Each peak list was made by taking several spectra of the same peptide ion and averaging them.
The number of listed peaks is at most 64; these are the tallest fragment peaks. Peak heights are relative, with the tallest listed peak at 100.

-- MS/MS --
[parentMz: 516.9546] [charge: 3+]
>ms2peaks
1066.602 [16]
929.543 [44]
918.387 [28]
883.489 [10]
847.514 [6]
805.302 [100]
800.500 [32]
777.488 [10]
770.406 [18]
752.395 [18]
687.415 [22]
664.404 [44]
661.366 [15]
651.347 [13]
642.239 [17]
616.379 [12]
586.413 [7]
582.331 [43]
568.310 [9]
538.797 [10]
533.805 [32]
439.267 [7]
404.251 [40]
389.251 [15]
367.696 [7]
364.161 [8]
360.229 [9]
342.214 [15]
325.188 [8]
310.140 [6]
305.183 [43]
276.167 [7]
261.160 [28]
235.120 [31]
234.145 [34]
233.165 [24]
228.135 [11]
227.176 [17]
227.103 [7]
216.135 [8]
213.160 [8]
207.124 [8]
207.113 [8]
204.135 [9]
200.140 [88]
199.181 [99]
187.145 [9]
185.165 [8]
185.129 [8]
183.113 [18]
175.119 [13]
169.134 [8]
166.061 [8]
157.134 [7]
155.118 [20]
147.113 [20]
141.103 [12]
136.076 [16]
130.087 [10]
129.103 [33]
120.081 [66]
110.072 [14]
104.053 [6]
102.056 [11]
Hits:
- NISAPHELANILTR (almost certain)
Formula: C67H113N21O21
Monoisotopic mass: 1547.8420 Da
Intensity explained: 29%
Identified fragments: 102.056 (imm(E)), 110.072 (imm(H)), 175.119 (y1), 200.140 (a2), 228.135 (b2), 276.167 (y2), 364.161 (internal-PHE), 389.251 (y3), 533.805 (y9^2), 582.331 (y10^2), 616.379 (y5), 661.366 (y12^2), 687.415 (y6), 800.500 (y7), 929.543 (y8), 1066.602 (y9)

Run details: Sample origin: Escherichia coli. The spectra were recorded with HCD fragmentation.